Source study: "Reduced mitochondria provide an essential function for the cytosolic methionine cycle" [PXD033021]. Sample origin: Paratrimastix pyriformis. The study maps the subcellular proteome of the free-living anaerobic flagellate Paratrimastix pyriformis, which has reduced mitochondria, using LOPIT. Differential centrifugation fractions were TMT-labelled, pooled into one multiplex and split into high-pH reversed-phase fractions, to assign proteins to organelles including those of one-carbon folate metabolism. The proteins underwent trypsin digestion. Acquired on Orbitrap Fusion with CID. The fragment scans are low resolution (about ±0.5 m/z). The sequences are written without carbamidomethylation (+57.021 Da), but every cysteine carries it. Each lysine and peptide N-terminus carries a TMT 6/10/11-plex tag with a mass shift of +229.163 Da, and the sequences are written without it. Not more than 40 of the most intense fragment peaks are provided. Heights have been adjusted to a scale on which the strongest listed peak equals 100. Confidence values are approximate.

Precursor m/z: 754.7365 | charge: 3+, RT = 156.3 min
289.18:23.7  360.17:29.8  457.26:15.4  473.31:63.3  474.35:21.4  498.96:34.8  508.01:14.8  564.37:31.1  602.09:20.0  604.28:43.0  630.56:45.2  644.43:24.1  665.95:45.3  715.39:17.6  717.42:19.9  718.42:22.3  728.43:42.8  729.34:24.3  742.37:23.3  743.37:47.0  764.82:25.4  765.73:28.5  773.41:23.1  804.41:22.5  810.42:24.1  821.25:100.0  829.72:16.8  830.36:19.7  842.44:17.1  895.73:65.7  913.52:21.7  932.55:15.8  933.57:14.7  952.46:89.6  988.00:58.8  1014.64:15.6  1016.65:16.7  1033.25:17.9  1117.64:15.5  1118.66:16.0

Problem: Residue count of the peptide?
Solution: Its length is 19 residues.

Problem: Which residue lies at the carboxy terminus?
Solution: Residue: arginine (R).

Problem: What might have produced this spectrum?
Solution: EALWLATMGGAQSLMLANR
Est. probability: 0.99

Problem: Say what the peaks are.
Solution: 289.18 is y2, 360.17 is y3, 473.31 is y4, 604.28 is y5, 717.42 is y6, 804.41 is y7, 932.55 is y8, 842.44 is b5, 913.52 is b6, 457.26 is b6(2+), 1014.64 is b7, 508.01 is b7(2+), 602.09 is b9(2+), 630.56 is b10(2+), 665.95 is b11(2+), 773.41 is b13(2+), 830.36 is b14(2+), 895.73 is b15(2+), 988.00 is b17(2+), 952.46 is y18(2+) or b16(2+), 1117.64 is y11 or a8, 474.35 is y4 iso1

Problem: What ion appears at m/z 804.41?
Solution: The peak at m/z 804.41 belongs to y7, i.e. the last 7 residues (SLMLANR), charge 1+.

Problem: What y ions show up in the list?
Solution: y2, y3, y4, y5, y6, y7 and y8.

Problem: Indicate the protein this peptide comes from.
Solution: Guanine deaminase (PAPYR_11697, A0ABQ8U5Z1), residues 392 to 410.